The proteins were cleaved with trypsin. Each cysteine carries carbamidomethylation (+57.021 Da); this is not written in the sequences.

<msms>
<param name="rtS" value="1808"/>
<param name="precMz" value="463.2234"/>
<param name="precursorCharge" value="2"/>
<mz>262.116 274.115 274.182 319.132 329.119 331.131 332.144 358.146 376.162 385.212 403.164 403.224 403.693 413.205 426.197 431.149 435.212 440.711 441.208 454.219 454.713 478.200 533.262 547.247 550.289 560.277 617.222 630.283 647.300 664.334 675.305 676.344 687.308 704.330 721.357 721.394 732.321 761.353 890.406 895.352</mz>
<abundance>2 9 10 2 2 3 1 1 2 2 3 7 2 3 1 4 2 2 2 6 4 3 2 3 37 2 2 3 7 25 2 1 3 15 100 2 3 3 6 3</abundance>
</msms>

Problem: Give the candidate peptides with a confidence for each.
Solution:
1) GFGNFEVR, almost certain, 99%

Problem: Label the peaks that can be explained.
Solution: 721.357 (y6), 550.289 (y4), 664.334 (y5), 704.330 (y6-NH3), 274.182 (y2), 403.224 (y3), 647.300 (y5-NH3), 454.219 (p-H2O++), 454.713 (p-NH3++), 385.212 (y3-H2O), 533.262 (y4-NH3), 376.162 (b4), 262.116 (b3), 426.197 (y7-NH3++), 358.146 (b4-H2O)

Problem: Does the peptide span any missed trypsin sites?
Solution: It has none.

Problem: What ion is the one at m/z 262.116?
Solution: m/z 262.116, ion b3, the first 3 residues (GFG), charge 1+.